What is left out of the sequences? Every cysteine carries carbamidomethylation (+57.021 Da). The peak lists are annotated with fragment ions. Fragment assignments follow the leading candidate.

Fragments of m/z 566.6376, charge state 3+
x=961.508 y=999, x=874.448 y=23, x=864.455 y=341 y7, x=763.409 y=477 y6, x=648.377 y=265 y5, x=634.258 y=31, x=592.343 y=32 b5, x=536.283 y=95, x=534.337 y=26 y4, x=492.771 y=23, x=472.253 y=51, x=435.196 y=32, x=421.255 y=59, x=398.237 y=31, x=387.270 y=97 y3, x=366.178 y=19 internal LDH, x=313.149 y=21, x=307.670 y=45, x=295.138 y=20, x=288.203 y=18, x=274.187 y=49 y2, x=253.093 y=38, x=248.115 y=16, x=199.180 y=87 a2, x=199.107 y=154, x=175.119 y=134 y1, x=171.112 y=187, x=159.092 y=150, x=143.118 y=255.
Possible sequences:
1) LLDHLQNTDNFLVR (confident)
Chemical formula: C75H120N22O23
Calculated monoisotopic mass: 1696.8897 Da
Precursor mass error: +0.8 ppm
Explained intensity: 40%
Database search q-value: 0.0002
Protein match: ATP-dependent RNA helicase (B0511.6, O61815)
Residues: 201-214
Protein's organism: Caenorhabditis elegans

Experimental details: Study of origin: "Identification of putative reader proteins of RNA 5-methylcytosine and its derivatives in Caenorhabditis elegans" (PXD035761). The sample was sourced from Caenorhabditis elegans. Recorded for this sample: material: whole worm lysate, RNA bait pulldown; time: gravid adult; medium: NGM plates with E. coli HB101. Digested with trypsin. Mass spectrometer: Q Exactive. These are deconvoluted peaks, so an ion of higher charge, the precursor included, can appear at its 1+ m/z.